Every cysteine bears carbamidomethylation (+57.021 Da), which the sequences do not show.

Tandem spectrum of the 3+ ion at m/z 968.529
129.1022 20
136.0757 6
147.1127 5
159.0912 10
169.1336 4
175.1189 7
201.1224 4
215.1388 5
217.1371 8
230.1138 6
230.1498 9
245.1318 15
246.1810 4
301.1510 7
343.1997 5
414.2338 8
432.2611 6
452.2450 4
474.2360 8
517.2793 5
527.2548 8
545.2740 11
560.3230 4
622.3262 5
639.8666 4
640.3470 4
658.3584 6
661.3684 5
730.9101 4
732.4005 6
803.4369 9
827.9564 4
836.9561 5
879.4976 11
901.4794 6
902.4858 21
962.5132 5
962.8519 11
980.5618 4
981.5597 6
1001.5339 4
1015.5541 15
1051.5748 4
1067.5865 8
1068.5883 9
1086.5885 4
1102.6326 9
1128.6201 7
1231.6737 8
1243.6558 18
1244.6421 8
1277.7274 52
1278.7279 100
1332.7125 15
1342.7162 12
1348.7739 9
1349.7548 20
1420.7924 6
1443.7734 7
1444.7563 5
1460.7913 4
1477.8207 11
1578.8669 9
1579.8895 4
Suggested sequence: TSDRLETVILDVTKTESIVAATQWVK
Match confidence: 0.99
Chemical formula: C128H215N33O43
Share of listed intensity explained: 40%
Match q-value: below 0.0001
Neutral mass: 2902.565 Da
Ion assignments: 129.1022 y1-H2O+, 147.1127 y1+, 159.0912 imm. W, 246.1810 y2+, 301.1510 int. ATQ, 343.1997 int. VAAT, 432.2611 y3+, 560.3230 y4+, 622.3262 b11++, 658.3584 y12-NH3++, 661.3684 y5+, 730.9101 y13++, 732.4005 y6+, 803.4369 y7+, 827.9564 b15-H2O++, 836.9561 b15++, 901.4794 b16++, 962.5132 prec-H2O+++, 962.8519 prec-NH3+++, 1001.5339 b18++, 1015.5541 b9+, 1086.5885 b20++, 1102.6326 y10+, 1128.6201 b10+, 1231.6737 y11+, 1243.6558 b11+, 1332.7125 y12+, 1342.7162 b12+, 1349.7548 y24-NH3++, 1443.7734 b13+, 1460.7913 y13+

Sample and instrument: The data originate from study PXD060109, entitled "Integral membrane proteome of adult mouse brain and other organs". The sample under study is from Mus musculus. Sample conditions: genotype: wild type; material: intestine; extract: integral membrane fraction (carbonate-extracted); time: adult. Cleavage enzyme: trypsin.